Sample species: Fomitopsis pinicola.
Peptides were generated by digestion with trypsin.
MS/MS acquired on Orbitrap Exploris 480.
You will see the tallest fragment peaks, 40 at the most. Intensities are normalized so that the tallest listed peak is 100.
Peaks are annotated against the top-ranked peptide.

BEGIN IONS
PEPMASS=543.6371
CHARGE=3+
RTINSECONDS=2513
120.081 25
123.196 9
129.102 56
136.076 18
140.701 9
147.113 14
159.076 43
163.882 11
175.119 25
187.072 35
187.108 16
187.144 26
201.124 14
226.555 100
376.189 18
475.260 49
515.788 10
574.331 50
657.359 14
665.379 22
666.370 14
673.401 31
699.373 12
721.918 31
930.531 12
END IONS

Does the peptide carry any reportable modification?
No.

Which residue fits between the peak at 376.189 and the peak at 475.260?
That is a gap of 99.071, so it matches valine (V) (residue mass 99.068).

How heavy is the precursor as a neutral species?
1627.889 Da, found by subtracting 1.00728 from the m/z and multiplying the difference by 3.

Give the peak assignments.
- y_1 +R, 175.119
- y_3 +SN, 376.189
- y_4 +V, 475.260
- y_5 +V, 574.331
- y_6 +V, 673.401
- y_8 +EK, 930.531
- y_12²⁺, 665.379
- y_13²⁺ +L, 721.918
- b_2 +DA, 187.072
- b_7, 699.373
- a_2, 159.076
- int(VS), 187.108

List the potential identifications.
DALGDKVEKVVVSNR
Confidence: high
Competing matches: none

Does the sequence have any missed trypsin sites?
Missed after K6 and K9; count 2.

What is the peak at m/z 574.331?
The ion observed at m/z 574.331 is y_5. It represents the last 5 residues (VVSNR), charge 1+.

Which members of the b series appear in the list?
b2 and b7.